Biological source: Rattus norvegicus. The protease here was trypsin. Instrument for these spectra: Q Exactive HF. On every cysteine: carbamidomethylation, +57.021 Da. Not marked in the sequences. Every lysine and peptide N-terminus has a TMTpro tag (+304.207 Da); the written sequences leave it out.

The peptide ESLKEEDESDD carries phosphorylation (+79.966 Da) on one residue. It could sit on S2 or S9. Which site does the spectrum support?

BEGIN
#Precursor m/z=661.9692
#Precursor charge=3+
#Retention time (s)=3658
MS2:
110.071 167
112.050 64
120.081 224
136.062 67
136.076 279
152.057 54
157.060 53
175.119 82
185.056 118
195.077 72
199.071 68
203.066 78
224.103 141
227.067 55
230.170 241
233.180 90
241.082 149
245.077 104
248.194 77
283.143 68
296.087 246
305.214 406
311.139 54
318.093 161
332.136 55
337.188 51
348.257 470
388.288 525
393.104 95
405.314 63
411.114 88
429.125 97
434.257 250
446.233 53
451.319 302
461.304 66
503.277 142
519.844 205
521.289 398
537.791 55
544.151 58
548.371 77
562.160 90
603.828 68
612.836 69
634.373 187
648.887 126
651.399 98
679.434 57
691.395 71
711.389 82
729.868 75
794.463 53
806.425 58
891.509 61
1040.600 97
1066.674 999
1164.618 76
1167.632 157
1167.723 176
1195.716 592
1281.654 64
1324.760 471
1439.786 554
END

The site is S9: ESLKEEDES(ph)DD. The observation of b4 at 1066.674, b5 at 1195.716 and b7 at 1439.786 is consistent with S9 and inconsistent with S2.

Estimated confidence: confident
Peak identities: 434.257 b1 | 521.289 b2 | 634.373 b3 | 1066.674 b4 | 1195.716 b5 | 1324.760 b6 | 1439.786 b7 | 318.093 y3-H3PO4 | 562.160 y5-H3PO4 | 503.277 b2-H2O | 711.389 b7-H2O²⁺ | 1167.723 a5 | 691.395 KEE internal | 806.425 KEED internal | 305.214 whole tag